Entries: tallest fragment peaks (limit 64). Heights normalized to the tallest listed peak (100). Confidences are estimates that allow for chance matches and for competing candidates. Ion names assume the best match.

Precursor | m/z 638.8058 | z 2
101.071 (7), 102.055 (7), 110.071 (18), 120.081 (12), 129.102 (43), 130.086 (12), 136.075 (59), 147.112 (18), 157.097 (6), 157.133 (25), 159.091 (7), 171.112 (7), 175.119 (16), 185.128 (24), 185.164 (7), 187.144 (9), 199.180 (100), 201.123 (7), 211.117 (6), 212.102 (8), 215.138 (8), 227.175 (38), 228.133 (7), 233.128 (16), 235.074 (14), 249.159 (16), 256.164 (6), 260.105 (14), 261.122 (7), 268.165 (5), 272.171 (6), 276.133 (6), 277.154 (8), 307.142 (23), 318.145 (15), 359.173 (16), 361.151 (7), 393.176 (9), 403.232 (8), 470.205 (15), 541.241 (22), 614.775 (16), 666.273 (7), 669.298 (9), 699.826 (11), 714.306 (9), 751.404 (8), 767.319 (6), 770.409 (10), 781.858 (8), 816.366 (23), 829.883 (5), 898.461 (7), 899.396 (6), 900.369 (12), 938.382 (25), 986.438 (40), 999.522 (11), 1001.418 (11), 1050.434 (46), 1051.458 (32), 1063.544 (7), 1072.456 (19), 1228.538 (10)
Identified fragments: 147.11 = y1 +K; 307.14 = y2 +C[Carbamidomethyl]; 470.21 = y3 +Y; 541.24 = y4 +A; 669.30 = y5 +Q; 816.37 = y6 +F; 1050.43 = y8 +SM[Oxidation]; 227.18 = b2 +II; 129.10 = y1-H2O; 130.09 = y1-NH3; 986.44 = y8-CH4SO; 199.18 = a2; 101.07 = immonium Q; 120.08 = immonium F; 136.08 = immonium Y
Peptide call: IISM[Oxidation]FQAYC[Carbamidomethyl]K, 99%
Modifications: oxidation on M4 and carbamidomethylation on C9
Theoretical neutral mass: 1275.5992 Da
Bond coverage: 7 of 9
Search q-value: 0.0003
Protein: Myosin heavy chain, striated muscle-like isoform X1 (LOC116299520, A0A6P8IE54)
Location: 774-783
Order not fixed by the main ion series: S3-M4
Apparently also in the isolation window: ALAPYGIGVATGEHC[Carbamidomethyl]QNR, 3+, precursor 638.65. Ions: 175.12 = y1; 185.13 = b2; 256.16 = b3; 714.31 = y5; 900.37 = y7; 1001.42 = y8; 1072.46 = y9; 1228.54 = y11

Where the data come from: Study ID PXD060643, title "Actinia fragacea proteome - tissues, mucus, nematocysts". The sample under study is from Actinia fragacea. Experimental condition: material: nematocysts; extract: SDT buffer protein extract, trypsin digest. The proteins were cleaved with trypsin. Spectra from Q Exactive HF.